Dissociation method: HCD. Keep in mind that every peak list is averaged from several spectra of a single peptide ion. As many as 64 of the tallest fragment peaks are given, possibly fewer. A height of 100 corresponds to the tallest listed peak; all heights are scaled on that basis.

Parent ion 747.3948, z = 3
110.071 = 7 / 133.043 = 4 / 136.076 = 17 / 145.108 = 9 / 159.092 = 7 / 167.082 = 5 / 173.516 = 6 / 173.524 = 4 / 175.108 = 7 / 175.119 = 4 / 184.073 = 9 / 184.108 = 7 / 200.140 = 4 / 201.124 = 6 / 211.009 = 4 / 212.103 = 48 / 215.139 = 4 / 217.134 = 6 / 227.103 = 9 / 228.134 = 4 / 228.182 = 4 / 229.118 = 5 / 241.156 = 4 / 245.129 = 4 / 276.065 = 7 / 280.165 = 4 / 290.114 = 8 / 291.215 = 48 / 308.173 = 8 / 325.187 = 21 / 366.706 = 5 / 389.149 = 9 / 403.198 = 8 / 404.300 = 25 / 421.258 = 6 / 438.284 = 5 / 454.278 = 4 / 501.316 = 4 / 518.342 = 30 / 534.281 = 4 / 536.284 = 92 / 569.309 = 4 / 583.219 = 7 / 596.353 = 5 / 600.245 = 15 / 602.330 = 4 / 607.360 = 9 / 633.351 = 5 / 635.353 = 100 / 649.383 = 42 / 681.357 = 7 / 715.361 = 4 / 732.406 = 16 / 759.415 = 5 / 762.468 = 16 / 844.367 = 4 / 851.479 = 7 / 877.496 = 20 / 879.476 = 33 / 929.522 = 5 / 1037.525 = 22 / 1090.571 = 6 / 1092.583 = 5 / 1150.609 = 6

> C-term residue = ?
Residue: lysine (K).

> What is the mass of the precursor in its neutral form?
2239.163 Da, from (m/z − 1.00728) × 3.

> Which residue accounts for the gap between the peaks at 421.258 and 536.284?
The gap is 115.026, which matches aspartate (D), residue mass 115.027.

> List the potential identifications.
{"(+144.10)-YLDVPFPNLC(+57.02)DIMNLK(+144.10)": "99%"}

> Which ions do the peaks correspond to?
C(cam) immonium (133.043); Y immonium (136.076); intact tag (145.108); int. PN-CO (184.108); int. NL-CO (200.140); int. LD-CO (201.124); int. PN (212.103); int. PF-CO (217.134); int. NL (228.134); int. LD (229.118); int. PF (245.129); int. C(+57.02)D (276.065); y1 (291.215); b1 (308.173); int. PNL (325.187); int. LC(+57.02)D (389.149); y2 (404.300); b2 (421.258); y3-NH3 (501.316); y3 (518.342); b3 (536.284); int. PFPNL (569.309); int. PNLC(+57.02)D (600.245); a4 (607.360); b4 (635.353); y4 (649.383); y10++ (681.357); b5 (732.406); y5 (762.468); a6 (851.479); y6 (877.496); b6 (879.476); y7 (1037.525); b8 (1090.571); y8 (1150.609)

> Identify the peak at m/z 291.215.
The identity of the m/z 291.215 peak is y1: the last residue (K), charge 1+.

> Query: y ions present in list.
y1, y2, y3, y4, y5, y6, y7, y8 and y10.